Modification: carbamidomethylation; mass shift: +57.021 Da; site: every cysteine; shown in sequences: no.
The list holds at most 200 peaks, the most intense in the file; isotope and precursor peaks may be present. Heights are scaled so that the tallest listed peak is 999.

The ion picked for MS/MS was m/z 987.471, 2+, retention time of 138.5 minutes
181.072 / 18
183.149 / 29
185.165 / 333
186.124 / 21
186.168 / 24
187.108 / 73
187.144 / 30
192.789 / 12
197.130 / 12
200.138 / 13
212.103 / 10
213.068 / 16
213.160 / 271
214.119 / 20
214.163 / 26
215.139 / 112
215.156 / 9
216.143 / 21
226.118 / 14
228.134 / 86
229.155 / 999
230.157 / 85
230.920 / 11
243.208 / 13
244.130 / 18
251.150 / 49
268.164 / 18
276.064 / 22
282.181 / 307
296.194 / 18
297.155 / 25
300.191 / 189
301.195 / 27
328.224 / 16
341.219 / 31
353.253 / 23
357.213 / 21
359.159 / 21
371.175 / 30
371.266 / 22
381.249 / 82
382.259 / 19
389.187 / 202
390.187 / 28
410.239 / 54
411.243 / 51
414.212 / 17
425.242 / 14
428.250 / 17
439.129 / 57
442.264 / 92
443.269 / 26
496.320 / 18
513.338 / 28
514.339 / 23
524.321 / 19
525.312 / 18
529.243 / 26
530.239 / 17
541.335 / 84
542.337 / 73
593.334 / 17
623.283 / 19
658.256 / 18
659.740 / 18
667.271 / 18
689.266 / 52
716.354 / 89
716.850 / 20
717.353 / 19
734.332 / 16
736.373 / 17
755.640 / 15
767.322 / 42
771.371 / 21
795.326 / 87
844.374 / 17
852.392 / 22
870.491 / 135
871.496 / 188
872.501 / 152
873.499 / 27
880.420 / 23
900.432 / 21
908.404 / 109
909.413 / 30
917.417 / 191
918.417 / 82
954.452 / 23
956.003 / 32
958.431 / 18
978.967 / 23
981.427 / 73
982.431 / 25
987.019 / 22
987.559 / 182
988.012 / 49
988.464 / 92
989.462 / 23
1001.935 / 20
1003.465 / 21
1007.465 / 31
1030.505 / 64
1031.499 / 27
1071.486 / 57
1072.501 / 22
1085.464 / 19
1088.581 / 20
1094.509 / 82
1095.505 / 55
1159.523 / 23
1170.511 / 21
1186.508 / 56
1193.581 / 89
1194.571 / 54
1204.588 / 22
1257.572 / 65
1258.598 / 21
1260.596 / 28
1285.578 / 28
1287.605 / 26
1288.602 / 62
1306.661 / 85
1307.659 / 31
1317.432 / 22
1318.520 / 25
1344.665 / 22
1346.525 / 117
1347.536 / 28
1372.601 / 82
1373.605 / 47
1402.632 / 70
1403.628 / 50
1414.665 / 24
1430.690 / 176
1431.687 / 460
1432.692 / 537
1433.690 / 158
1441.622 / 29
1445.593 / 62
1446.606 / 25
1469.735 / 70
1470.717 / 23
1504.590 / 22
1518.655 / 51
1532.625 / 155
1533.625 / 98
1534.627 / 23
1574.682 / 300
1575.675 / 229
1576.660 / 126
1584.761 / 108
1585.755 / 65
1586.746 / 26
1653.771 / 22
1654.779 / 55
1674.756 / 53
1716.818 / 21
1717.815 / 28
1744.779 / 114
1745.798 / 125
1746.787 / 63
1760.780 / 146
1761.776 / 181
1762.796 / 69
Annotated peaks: 185.165 -> a2, 186.168 -> a2 iso1, 187.108 -> internal-VS, 213.160 -> b2, 214.163 -> b2 iso1, 226.118 -> internal-SVG-18, 229.155 -> y2, 230.157 -> y2 iso1, 244.130 -> internal-SVG, 251.150 -> internal-IH, 276.064 -> internal-DC, 282.181 -> b3-18, 300.191 -> b3, 301.195 -> b3 iso1, 359.159 -> internal-SVGD, 371.175 -> y3-18, 381.249 -> b4-18, 389.187 -> y3, 390.187 -> y3 iso1, 414.212 -> internal-HIY, 439.129 -> internal-YDC, 529.243 -> internal-HIYD, 667.271 -> y5, 917.417 -> y7, 918.417 -> y7 iso1, 1030.505 -> y8, 1193.581 -> b11, 1287.605 -> y10, 1288.602 -> y10 iso1, 1306.661 -> b12, 1307.659 -> b12 iso1, 1402.632 -> y11, 1403.628 -> y11 iso1, 1469.735 -> b13, 1574.682 -> y13, 1575.675 -> y13 iso1, 1584.761 -> b14, 1585.755 -> b14 iso1, 1586.746 -> b14 iso2, 1744.779 -> b15, 1760.780 -> y15, 1761.776 -> y15 iso1
Ranked matches: {"IVSVGDDQEIHIYDCPI selected as M+1": "90%"}
Elemental formula: C86H133N21O30S
Bond coverage: 12 of 16
Species: Homo sapiens
Precursor neutral mass: 1972.927 Da (M+1 peak)
Order not shown by the fragments: I1-V2, G5-D6, Q8-E9, P16-I17

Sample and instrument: Taxonomy: Homo sapiens. Conditions of this sample: material: cell lysate tryptic digest; method: 1D RP UHPLC-MS/MS, 240 min gradient. MS2 fragmentation method: HCD.